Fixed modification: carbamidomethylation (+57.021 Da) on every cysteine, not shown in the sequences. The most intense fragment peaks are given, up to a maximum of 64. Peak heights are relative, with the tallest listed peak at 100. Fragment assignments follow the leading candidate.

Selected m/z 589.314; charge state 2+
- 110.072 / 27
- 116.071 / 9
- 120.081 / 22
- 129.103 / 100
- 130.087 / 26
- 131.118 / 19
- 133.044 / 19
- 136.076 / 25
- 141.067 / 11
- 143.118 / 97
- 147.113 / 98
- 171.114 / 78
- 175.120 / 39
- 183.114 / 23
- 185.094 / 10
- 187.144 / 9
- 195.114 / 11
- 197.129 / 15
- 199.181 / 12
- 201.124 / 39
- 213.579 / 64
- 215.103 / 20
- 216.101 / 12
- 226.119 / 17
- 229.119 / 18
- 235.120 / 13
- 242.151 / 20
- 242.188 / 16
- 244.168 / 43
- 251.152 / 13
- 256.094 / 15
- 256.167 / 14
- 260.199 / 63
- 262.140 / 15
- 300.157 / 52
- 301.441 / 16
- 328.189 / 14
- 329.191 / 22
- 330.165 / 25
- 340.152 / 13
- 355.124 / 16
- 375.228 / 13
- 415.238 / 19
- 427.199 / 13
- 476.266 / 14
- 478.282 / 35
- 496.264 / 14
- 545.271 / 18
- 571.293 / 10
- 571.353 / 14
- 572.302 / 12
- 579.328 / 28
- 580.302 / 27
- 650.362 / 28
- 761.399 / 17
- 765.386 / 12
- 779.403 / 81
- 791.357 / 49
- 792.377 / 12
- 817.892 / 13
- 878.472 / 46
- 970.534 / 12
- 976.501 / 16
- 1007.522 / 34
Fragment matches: [(110.07, "immonium H"), (129.10, "y1-H2O"), (130.09, "y1-NH3"), (143.12, "a2"), (147.11, "y1"), (171.11, "b2"), (201.12, "EV-CO internal"), (229.12, "EV internal"), (235.12, "PH internal"), (244.17, "y2"), (300.16, "b3"), (478.28, "y4"), (579.33, "y5"), (580.30, "precursor-H2O²⁺"), (650.36, "y6"), (761.40, "y7-H2O"), (779.40, "y7"), (878.47, "y8"), (1007.52, "y9")]
Sequence: GIEVEATPHPK (0.99)
Mods: none
Theoretical neutral mass: 1176.6139 Da
Peptide ends: one end was not made by the enzyme

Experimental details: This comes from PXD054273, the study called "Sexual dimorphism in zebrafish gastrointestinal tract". Source species: Danio rerio. Experimental condition: material: gastrointestinal tract. Proteolysis was carried out with trypsin. Tandem mass spectra were obtained on Q Exactive HF by means of HCD fragmentation.